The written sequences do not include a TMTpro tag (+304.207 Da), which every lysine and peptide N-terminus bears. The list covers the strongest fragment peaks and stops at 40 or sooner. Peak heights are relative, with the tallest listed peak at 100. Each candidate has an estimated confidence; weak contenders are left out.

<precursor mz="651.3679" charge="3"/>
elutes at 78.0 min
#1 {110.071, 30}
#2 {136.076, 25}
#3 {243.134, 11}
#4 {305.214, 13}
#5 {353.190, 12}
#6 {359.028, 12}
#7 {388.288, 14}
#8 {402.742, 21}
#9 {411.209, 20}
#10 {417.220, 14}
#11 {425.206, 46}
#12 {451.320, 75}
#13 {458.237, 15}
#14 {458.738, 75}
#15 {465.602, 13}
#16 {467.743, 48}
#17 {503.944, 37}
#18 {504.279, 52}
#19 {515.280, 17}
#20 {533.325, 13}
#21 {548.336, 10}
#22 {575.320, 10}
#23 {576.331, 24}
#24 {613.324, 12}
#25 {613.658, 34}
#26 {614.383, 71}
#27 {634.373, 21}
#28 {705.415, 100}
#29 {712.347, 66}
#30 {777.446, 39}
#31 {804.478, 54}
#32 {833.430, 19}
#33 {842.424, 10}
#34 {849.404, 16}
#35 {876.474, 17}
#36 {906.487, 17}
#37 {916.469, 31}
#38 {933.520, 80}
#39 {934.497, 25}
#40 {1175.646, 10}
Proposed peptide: IDTAVELEYYK (0.99)
Mods: only the fixed ones | Elemental formula: C78[13C]14H144N14[15N]4O27 | Theoretical neutral mass: 1951.0799 Da | Backbone bonds with an ion: 9 of 10 | Taxon: Bdellovibrio bacteriovorus | Residues whose order the peaks leave open: I1-D2
Fragment ions:
705.415  b4
933.520  b6
451.320  y1
614.383  y2
804.478  b5
777.446  y3
136.076  Y immonium
634.373  b3
906.487  y4
533.325  b2
305.214  cleaved tag
243.134  internal EL
1175.646  b8

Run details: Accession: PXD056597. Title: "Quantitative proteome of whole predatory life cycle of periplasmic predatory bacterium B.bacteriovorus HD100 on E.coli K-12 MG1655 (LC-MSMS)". Taxon: Bdellovibrio bacteriovorus HD100. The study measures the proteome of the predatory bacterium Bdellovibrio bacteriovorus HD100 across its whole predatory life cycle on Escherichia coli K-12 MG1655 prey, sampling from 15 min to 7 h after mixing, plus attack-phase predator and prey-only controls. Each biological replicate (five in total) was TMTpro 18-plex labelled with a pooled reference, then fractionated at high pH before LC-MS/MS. The digestion used trypsin. Data were collected on Orbitrap Fusion Lumos.